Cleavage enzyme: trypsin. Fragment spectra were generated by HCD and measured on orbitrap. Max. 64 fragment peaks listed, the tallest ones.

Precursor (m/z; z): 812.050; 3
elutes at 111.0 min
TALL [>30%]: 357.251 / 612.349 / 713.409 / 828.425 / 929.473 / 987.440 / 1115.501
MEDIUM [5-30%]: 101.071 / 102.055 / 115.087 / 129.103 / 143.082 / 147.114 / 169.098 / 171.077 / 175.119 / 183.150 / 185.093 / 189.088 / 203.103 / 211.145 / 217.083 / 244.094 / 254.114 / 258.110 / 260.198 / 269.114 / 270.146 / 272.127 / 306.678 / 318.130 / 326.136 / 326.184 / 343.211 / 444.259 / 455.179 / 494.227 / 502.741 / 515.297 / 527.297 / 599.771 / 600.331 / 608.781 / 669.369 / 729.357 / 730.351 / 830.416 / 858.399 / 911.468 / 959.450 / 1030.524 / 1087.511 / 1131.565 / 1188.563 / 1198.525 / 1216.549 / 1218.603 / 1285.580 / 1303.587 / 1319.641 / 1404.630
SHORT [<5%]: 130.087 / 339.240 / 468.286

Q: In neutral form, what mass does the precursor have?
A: Multiplying (m/z − 1.00728) by 3 gives a neutral mass of 2433.128 Da.

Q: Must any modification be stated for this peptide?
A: Nope.

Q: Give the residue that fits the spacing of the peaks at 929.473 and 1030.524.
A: Between the peaks lies a gap of 101.051, matching threonine (T), for which the residue mass is 101.048.

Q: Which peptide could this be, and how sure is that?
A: AADIRSDEEQTSTTTDTPATPAR [99%]

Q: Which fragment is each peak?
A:
175.119 → y1
343.211 → y3
444.259 → y4
515.297 → y5
612.349 → y6
306.678 → y6^2
828.425 → y8
929.473 → y9
1030.524 → y10
1131.565 → y11
1218.603 → y12
1319.641 → y13
143.082 → b2
258.110 → b3
527.297 → b5
729.357 → b7
858.399 → b8
987.440 → b9
494.227 → b9^2
1115.501 → b10
1216.549 → b11
608.781 → b11^2
1303.587 → b12
1404.630 → b13
326.184 → y3-NH3
911.468 → y9-H2O
599.771 → b11-H2O^2
1285.580 → b12-H2O
115.087 → a2
959.450 → a9
1087.511 → a10
169.098 → internal PA
171.077 → internal TS-H2O
185.093 → internal TT-H2O
189.088 → internal TS
203.103 → internal TT
217.083 → internal TD
270.146 → internal TPA
318.130 → internal TTD
101.071 → imm Q
102.055 → imm E

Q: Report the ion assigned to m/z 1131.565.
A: The peak at m/z 1131.565 is y11: the last 11 residues (TTTDTPATPAR), charge 1+.

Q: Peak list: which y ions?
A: y1, y3, y4, y5, y6, y8, y9, y10, y11, y12 and y13.

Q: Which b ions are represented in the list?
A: b2, b3, b5, b7, b8, b9, b10, b11, b12 and b13.

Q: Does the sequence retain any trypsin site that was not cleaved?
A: 1 (after R5).